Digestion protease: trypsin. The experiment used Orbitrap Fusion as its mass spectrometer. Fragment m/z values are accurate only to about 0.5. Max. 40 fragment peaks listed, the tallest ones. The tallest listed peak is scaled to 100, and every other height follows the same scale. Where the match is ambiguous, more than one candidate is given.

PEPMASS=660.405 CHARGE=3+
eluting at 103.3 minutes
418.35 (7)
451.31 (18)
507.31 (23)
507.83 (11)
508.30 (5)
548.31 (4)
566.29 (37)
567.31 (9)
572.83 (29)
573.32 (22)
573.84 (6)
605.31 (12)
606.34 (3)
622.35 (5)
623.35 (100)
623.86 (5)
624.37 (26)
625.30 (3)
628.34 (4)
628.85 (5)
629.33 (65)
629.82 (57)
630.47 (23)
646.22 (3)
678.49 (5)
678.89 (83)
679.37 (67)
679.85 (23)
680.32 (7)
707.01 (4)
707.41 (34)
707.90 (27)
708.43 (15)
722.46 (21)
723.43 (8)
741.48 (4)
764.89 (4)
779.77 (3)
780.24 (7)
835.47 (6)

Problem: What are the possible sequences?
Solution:
#1 (+304.21)-IPIISNAMLVGDK(+304.21), probability 0.99

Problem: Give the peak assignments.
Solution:
451.31 → y1
507.31 → b7^2
548.31 → y2-18
566.29 → y2
567.31 → y2+i
572.83 → b8^2
605.31 → y3-18
623.35 → y3
628.34 → b3
629.33 → b9^2
678.89 → b10^2
707.41 → b11^2
722.46 → y4
741.48 → b4
764.89 → b12^2
835.47 → y5

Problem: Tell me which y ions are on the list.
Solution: y1, y2, y3, y4 and y5.

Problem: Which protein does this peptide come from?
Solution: Long-chain-fatty-acid--CoA ligase ACSBG2 (ACSBG2, F6YKP9), residues 507 to 519; the same sequence is also encoded elsewhere (other genes: 1).